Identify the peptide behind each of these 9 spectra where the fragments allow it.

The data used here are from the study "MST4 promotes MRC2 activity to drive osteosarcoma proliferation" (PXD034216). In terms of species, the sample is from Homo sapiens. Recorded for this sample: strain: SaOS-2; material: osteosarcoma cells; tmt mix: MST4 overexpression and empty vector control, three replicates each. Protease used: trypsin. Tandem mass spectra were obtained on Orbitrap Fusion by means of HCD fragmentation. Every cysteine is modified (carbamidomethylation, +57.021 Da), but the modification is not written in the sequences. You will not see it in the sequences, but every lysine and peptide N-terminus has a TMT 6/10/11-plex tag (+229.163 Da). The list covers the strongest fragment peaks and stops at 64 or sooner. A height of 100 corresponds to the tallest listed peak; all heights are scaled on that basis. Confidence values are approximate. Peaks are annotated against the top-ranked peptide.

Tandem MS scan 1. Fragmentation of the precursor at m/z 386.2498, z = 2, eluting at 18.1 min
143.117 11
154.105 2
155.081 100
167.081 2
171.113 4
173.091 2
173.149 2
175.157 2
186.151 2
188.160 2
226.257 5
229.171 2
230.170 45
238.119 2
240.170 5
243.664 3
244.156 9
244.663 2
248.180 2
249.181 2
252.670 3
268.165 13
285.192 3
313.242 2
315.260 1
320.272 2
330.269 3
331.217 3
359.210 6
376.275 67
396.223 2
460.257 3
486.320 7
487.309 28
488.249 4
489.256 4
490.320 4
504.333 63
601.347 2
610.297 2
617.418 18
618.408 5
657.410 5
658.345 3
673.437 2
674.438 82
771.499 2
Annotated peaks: no ion series assigned
Leading candidate: no confident match
Observed mass: 770.485 Da

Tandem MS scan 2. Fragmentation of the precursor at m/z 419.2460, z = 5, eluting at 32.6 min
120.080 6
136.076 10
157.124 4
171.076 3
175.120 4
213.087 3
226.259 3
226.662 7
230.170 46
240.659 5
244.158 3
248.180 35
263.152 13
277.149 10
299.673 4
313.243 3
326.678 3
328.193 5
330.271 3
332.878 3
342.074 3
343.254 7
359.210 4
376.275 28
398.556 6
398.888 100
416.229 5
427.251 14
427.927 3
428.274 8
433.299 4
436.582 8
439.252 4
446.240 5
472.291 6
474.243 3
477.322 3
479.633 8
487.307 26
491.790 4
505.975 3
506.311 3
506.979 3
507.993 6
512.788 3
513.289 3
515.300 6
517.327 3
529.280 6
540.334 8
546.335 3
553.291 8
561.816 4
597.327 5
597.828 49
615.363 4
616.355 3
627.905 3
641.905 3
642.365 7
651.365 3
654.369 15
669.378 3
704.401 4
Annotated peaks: no ion series assigned
Leading candidate: unknown
Observed mass: 2091.194 Da

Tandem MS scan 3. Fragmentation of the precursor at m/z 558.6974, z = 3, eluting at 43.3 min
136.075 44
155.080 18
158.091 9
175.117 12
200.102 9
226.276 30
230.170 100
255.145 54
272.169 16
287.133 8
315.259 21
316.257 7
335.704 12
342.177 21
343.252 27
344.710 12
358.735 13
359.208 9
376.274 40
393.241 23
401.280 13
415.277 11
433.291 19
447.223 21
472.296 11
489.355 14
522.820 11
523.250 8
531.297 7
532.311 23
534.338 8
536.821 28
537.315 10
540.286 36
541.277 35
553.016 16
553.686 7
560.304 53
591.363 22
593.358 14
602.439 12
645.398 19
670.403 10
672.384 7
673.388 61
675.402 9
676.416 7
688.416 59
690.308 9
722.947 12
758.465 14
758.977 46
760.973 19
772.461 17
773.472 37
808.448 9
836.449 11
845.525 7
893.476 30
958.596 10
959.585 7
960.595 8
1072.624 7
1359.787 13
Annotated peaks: y1 +K = 376.274; y2 +L = 489.355; y3 +L = 602.439; y5 +NE = 845.525; y6 +I = 958.596; b1 +E = 359.208; b2²⁺ +K = 358.735; b3²⁺ +I = 415.277; b4²⁺ +N = 472.296; b5 +E = 1072.624; b5²⁺ = 536.821; b6²⁺ +L = 593.358; parent-NH3³⁺ = 553.016; tag ion = 230.170
Leading candidate: EKINELLK, high, 90%
Explained intensity: 23%
Observed mass: 1673.070 Da
Order not fixed by the main ion series: none

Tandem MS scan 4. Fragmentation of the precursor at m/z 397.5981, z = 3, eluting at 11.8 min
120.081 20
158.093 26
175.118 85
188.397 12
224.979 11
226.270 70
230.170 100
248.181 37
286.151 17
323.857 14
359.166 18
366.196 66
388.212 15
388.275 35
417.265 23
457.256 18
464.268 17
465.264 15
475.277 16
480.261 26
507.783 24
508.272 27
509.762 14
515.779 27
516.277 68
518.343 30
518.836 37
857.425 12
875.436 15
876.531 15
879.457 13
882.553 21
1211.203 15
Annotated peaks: no ion series assigned
Leading candidate: no confident match
Observed mass: 1189.772 Da

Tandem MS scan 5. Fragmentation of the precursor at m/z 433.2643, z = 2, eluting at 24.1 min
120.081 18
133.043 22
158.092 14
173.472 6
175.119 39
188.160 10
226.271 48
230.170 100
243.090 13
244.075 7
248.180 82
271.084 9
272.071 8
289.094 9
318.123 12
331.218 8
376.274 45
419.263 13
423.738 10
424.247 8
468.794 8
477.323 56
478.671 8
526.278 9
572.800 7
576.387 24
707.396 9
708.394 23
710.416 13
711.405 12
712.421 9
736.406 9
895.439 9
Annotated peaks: no ion series assigned
Leading candidate: unidentified
Observed mass: 864.514 Da

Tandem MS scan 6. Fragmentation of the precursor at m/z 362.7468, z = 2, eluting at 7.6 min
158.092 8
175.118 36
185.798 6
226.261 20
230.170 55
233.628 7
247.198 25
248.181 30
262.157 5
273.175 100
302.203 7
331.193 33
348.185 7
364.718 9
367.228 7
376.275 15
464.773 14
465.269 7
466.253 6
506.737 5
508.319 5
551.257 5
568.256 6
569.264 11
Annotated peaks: no ion series assigned
Leading candidate: unassigned
Observed mass: 723.479 Da

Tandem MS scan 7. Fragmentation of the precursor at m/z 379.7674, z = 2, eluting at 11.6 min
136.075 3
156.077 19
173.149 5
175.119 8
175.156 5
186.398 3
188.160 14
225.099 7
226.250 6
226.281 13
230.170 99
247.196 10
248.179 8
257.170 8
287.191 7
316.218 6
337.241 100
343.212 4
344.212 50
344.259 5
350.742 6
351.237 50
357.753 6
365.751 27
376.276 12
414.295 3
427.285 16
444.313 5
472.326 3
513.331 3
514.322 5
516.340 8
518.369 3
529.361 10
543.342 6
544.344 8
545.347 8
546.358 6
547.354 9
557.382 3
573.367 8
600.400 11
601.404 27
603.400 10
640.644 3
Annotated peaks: no ion series assigned
Leading candidate: unknown
Observed mass: 757.520 Da

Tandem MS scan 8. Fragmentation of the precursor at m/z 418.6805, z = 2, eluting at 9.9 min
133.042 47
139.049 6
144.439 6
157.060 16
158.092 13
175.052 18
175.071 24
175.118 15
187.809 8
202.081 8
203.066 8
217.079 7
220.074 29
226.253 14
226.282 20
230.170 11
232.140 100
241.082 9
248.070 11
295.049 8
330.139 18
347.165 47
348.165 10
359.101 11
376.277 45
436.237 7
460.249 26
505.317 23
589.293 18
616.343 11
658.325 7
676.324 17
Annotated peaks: no ion series assigned
Leading candidate: no reliable match
Observed mass: 835.346 Da

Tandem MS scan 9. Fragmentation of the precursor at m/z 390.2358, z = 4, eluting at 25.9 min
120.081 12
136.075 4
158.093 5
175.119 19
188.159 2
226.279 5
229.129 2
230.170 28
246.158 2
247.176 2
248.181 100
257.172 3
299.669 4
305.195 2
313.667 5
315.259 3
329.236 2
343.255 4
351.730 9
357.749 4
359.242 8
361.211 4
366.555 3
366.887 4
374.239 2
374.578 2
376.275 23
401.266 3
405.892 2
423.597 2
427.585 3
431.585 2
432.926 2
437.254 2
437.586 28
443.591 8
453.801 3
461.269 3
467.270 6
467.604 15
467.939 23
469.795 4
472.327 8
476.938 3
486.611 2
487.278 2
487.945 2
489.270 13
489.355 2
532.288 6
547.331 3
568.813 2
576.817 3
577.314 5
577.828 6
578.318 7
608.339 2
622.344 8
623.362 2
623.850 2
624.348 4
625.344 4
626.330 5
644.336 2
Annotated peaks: no ion series assigned
Leading candidate: no peptide assigned
Observed mass: 1556.914 Da